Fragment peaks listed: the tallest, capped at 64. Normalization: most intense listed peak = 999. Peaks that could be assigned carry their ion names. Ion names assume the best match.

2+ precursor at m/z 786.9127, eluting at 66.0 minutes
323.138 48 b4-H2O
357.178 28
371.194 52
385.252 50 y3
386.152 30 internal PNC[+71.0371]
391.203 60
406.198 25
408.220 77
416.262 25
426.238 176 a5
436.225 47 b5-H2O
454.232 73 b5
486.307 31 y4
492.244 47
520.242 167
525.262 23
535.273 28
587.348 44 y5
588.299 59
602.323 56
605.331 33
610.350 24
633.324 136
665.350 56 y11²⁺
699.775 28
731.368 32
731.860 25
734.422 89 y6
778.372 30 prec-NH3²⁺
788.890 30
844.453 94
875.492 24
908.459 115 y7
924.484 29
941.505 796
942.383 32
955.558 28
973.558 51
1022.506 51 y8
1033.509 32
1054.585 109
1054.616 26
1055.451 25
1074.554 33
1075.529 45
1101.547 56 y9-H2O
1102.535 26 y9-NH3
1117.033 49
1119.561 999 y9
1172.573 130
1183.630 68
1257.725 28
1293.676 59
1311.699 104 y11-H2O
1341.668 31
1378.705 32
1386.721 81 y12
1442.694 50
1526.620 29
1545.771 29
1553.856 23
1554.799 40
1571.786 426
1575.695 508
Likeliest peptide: EGGPLPNC[+71.0371]FTTPLR
How sure: 90%
Elemental formula: C69H109N19O21S | Monoisotopic mass: 1571.7766 Da | Mass error: +21.8 ppm | Bonds covered: 9 of 13 | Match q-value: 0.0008 | Source protein: A-kinase anchor protein 10, mitochondrial (AKAP10, O43572) | Taxon: Homo sapiens | Residues the ladder does not order: E1-G2, P4-L5, P12-R14

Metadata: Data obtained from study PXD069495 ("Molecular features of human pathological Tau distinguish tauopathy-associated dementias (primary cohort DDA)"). Sample from Homo sapiens. Experimental condition: material: cerebral cortex; clinical group: Alzheimer disease; extract: sarkosyl-insoluble fraction. The sample was digested using trypsin. The mass spectrometer used for acquisition was timsTOF Pro.